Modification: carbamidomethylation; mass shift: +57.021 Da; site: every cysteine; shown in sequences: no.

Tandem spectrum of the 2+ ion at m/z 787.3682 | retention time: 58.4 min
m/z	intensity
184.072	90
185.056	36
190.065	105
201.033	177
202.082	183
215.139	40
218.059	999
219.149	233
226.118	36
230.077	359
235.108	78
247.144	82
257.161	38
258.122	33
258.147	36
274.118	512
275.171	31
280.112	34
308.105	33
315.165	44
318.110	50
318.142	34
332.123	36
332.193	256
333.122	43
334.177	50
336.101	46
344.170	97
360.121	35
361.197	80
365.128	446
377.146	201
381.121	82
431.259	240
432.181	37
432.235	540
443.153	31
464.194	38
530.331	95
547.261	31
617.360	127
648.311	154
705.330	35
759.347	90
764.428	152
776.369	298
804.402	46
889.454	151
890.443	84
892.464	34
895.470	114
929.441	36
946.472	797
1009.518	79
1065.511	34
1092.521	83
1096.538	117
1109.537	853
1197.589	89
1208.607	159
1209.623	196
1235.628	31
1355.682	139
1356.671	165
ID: NDFTSNMFSVVGQK
Assignment confidence: 0.99
Modified residues: none
Calculated mass: 1572.7242 Da
Error: -1.5 ppm
Share of listed intensity explained: 24%
Measured neutral mass: 1572.722 Da
Fragment matches: 275.17 y2, 332.19 y3, 431.26 y4, 530.33 y5, 617.36 y6, 764.43 y7, 895.47 y8, 1009.52 y9, 1096.54 y10, 1197.59 y11, 230.08 b2, 377.15 b3, 257.16 y2-H2O, 258.15 y2-NH3, 315.17 y3-NH3, 360.12 b3-NH3, 202.08 a2, 333.12 SNM internal, 334.18 FSV internal
Likely co-fragmented peptide: GCFVYGIQTDAWR (2+, m/z 786.87): 218.06 b2, 361.20 y2, 365.13 b3, 432.24 y3, 464.19 b4, 547.26 y4, 648.31 y5, 776.37 y6, 889.45 y7, 946.47 y8, 1109.54 y9, 1208.61 y10

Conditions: organism=Leishmania mexicana MHOM/GT/2001/U1103. Sample conditions: strain: MHOM/GT/2001/U1103 Cas9 T7; material: flagellar skeletons (axonemes) of promastigotes; genotype: parental (Cas9 T7); extract: detergent- and salt-insoluble flagellar skeleton fraction. Proteins were subjected to digestion with trypsin. Note that the data were acquired on Q Exactive with HCD fragmentation.